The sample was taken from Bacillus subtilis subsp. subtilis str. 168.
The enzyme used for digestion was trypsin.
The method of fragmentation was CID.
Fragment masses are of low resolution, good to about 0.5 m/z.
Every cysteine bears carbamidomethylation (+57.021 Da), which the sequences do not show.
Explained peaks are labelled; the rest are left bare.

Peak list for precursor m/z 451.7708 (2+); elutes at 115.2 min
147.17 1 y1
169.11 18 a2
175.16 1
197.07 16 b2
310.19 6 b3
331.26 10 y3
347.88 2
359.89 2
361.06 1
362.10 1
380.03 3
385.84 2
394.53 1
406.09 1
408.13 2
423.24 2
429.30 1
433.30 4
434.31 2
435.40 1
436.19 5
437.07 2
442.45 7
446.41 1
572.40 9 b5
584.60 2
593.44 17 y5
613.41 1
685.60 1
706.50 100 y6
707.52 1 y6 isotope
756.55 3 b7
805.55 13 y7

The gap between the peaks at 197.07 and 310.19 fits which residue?
A gap of 113.12 fits leucine or isoleucine (L/I), residue mass 113.08.

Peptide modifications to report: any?
The answer is no.

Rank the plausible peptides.
PVLFDIAK - secure

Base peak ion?
The identity of the m/z 706.50 peak is y6: the last 6 residues (LFDIAK), charge 1+.

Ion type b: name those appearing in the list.
b2, b3, b5 and b7.

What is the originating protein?
Alpha-galactosidase (melA, O34645), residues 125 to 132.